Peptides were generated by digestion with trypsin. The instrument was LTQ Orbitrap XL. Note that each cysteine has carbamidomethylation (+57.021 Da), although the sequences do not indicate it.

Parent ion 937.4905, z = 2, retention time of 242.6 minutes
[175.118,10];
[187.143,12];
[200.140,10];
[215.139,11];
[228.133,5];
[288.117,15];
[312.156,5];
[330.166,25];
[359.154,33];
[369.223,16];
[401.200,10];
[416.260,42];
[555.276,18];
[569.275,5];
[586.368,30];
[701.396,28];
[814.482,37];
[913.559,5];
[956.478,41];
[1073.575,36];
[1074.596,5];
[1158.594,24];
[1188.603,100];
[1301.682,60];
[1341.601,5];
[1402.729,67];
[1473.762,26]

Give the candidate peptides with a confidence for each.
1. ITDAATLDCVIDAVGALR: near certain

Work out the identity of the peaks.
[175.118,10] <y1>;
[187.143,12] <a2>;
[200.140,10] <n/a>;
[215.139,11] <b2>;
[228.133,5] <int(AVG)>;
[288.117,15] <int(TDA)>;
[312.156,5] <b3-H2O>;
[330.166,25] <b3>;
[359.154,33] <int(TDAA)>;
[369.223,16] <n/a>;
[401.200,10] <b4>;
[416.260,42] <y4>;
[555.276,18] <b6-H2O>;
[569.275,5] <n/a>;
[586.368,30] <y6>;
[701.396,28] <y7>;
[814.482,37] <y8>;
[913.559,5] <y9>;
[956.478,41] <n/a>;
[1073.575,36] <y10>;
[1074.596,5] <n/a>;
[1158.594,24] <n/a>;
[1188.603,100] <y11>;
[1301.682,60] <y12>;
[1341.601,5] <n/a>;
[1402.729,67] <y13>;
[1473.762,26] <y14>

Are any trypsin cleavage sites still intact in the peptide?
Missed cleavages: none.

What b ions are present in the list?
b2, b3 and b4.

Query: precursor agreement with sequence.
Error +2.6 ppm vs. calculated m/z 937.4880.

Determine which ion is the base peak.
The peak at m/z 1188.603 is y11: the last 11 residues (DCVIDAVGALR), charge 1+.